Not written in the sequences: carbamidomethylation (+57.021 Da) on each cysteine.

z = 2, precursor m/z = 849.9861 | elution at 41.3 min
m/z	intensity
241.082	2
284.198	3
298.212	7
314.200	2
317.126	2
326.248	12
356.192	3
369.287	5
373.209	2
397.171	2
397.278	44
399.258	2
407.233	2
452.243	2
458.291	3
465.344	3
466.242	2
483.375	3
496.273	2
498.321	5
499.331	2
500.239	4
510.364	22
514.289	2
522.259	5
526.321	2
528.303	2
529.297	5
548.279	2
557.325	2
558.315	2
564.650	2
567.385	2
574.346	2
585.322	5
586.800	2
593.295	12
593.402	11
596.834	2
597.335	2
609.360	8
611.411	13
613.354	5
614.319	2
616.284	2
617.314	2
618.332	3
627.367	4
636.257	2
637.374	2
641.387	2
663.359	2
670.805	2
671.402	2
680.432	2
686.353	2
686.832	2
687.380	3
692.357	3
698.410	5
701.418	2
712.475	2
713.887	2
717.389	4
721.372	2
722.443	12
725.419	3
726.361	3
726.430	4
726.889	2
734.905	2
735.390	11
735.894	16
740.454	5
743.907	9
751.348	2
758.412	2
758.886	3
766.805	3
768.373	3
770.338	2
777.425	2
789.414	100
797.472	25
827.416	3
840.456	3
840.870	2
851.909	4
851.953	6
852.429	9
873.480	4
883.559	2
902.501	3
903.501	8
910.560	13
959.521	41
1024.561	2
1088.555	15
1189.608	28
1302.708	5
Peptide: VIIAITEGIPVADM[Oxidation]IK (very strong)
PTMs: oxidation on M14
Theoretical neutral mass: 1697.9637 Da
Precursor mass error: -3.6 ppm
Backbone bonds with an ion: 12 of 15
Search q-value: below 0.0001
Protein match: Succinate--CoA ligase [ADP-forming] subunit alpha (sucD, A0A444VYA6)
Location: 92-107
Residues whose order the peaks leave open: V1-I2, M14-K16
Fragment annotation:
y3 407.233
y4 522.259
y5 593.295
y6 692.357
y7 789.414
y8 902.501
y9 959.521
y10 1088.555
y11 1189.608
y12 1302.708
y13++ 687.380
y14++ 743.907
b3 326.248
b4 397.278
b5 510.364
b6 611.411
b7 740.454
b8 797.472
b9 910.560
y5-CH4SO 529.297
y7-CH4SO 725.419
y10-CH4SO 1024.561
y11-NH3++ 586.800
y14-H2O++ 734.905
y14-NH3++ 735.390
b6-H2O 593.402
b7-H2O 722.443
a4 369.287
IIA internal 298.212
IAIT internal 399.258
y14-NH3++ isotope 735.894

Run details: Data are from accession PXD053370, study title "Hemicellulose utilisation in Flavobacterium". In terms of species, the sample is from Flavobacterium sp. F52. Recorded for this sample: material: whole cells; medium: minimal A medium with glucose. Enzyme used for proteolysis: trypsin. Acquired on Orbitrap Fusion.